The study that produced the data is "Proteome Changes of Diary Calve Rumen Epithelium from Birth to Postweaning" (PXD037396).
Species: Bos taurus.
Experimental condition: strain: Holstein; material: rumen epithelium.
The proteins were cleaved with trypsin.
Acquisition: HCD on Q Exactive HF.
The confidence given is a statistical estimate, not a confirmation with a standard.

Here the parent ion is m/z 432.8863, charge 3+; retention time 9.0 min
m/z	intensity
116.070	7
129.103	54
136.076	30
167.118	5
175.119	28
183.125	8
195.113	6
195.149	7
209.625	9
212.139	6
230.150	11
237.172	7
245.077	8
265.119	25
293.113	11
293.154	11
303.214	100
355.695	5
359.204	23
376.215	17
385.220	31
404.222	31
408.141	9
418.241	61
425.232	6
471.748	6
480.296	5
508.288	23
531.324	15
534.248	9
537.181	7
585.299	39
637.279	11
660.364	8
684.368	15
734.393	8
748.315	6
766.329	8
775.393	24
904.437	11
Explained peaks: 175.119 y1 +R, 303.214 y2 +K, 418.241 y3 +N[+0.9840], 209.625 y3++, 531.324 y4 +I, 660.364 y5 +E, 775.393 y6 +D, 904.437 y7 +E, 534.248 y8++ +Y, 230.150 b2 +TK, 637.279 b5 +YED, 766.329 b6 +E, 212.139 b2-H2O, 748.315 b6-H2O, 245.077 ED internal, 265.119 YE-CO internal, 293.113 YE internal, 408.141 YED internal, 537.181 YEDE internal, 136.076 Imm-Y
Proposed peptide: TKYEDEIN[+0.9840]KR
Confidence: good, 95%
Monoisotopic mass: 1295.6357 Da
Matched intensity: 56%
Observed mass: 1295.637 Da